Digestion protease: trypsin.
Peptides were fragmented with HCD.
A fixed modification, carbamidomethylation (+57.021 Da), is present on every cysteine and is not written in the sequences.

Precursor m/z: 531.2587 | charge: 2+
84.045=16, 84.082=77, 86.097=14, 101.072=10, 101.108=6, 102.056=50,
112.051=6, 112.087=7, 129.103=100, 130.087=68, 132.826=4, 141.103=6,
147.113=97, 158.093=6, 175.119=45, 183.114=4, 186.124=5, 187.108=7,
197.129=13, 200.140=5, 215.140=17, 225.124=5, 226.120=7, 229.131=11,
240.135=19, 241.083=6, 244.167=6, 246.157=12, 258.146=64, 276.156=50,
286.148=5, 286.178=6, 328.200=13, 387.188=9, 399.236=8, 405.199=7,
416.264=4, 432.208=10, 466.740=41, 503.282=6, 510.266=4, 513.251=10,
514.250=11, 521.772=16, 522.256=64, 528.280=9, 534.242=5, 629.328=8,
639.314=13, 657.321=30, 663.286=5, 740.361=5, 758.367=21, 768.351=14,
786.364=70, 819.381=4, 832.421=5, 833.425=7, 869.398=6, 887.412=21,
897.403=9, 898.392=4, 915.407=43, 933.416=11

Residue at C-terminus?
Lysine, written K.

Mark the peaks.
147.113 -> y1 +K; 276.156 -> y2 +E; 405.199 -> y3 +E; 534.242 -> y4 +E; 663.286 -> y5 +E; 819.381 -> y6 +R; 466.740 -> y7++ +L; 399.236 -> b3 +ELR; 528.280 -> b4 +E; 657.321 -> b5 +E; 786.364 -> b6 +E; 915.407 -> b7 +E; 129.103 -> y1-H2O; 130.087 -> y1-NH3; 258.146 -> y2-H2O; 387.188 -> y3-H2O; 225.124 -> b2-H2O; 510.266 -> b4-H2O; 639.314 -> b5-H2O; 768.351 -> b6-H2O; 897.403 -> b7-H2O; 102.056 -> a1; 215.140 -> a2; 629.328 -> a5; 758.367 -> a6; 887.412 -> a7; 522.256 -> parent-H2O++; 84.045 -> Imm-E-H2O; 84.082 -> Imm-K-NH3; 86.097 -> Imm-L/I; 101.108 -> Imm-K; 112.087 -> Imm-R-NH3

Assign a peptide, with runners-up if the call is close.
ELREEEEK
Confidence in the match: 0.99

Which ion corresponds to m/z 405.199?
That peak, m/z 405.199, is y3: the last 3 residues (EEK), charge 1+.

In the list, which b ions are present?
b3, b4, b5, b6 and b7.

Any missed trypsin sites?
No cut occurred after R3, so the count is 1.